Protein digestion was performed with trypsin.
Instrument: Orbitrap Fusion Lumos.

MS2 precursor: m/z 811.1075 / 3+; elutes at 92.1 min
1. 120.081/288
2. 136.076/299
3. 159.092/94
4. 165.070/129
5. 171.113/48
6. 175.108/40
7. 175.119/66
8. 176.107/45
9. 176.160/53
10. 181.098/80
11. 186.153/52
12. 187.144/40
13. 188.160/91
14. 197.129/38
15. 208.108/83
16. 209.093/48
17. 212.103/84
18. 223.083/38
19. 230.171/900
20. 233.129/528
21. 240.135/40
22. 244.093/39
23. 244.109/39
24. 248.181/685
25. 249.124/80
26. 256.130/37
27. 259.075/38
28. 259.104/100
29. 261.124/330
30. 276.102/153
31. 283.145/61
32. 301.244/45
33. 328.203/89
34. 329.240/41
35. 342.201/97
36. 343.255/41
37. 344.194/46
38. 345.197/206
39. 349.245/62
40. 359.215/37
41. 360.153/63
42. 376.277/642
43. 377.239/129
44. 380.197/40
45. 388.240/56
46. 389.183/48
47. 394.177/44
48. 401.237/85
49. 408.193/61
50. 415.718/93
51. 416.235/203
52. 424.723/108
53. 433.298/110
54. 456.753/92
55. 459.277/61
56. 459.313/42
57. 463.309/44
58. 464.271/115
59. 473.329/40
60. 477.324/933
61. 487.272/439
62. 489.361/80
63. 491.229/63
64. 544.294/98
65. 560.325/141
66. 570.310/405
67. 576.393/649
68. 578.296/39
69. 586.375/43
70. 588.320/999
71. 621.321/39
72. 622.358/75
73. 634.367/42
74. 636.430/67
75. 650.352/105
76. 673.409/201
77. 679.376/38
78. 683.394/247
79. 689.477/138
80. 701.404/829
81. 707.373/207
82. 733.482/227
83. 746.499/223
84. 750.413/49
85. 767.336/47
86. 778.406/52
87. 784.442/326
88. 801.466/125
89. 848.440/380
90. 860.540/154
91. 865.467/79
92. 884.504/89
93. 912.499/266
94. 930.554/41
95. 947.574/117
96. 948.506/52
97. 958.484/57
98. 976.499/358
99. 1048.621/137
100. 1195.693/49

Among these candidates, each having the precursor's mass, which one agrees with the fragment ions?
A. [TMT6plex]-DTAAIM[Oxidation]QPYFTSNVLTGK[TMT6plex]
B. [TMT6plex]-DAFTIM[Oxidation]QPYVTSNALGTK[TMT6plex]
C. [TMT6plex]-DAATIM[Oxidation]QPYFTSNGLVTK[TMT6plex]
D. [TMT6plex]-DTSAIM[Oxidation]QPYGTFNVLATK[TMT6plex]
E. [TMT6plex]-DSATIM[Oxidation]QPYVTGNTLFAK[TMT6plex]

It's C: [TMT6plex]-DAATIM[Oxidation]QPYFTSNGLVTK[TMT6plex]. Matching the b and y ions to the spectrum gives 12 for A, 5 for B, 16 for C, 4 for D and 3 for E.

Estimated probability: 99%
Peak labels: 120.08 imm F, 136.08 imm Y, 171.11 internal GL, 230.17 intact tag, 233.13 internal PY-CO, 249.12 internal FT, 259.10 internal SNG, 261.12 internal PY, 276.10 internal M[Oxidation]Q, 345.20 b1, 360.15 internal TSNG, 376.28 y1, 388.24 a2, 389.18 internal IM[Oxidation]Q, 408.19 internal PYF, 416.24 b2, 459.28 a3, 459.31 y2-H2O, 477.32 y2, 487.27 b3, 560.33 a4, 570.31 b4-H2O, 576.39 y3, 588.32 b4, 673.41 a5, 683.39 b5-H2O, 689.48 y4, 701.40 b5, 746.50 y5, 784.44 b6-CH4SO, 848.44 b6, 860.54 y6, 912.50 b7-CH4SO, 930.55 y7-NH3, 947.57 y7, 948.51 a7, 958.48 b7-H2O, 976.50 b7, 1048.62 y8, 1195.69 y9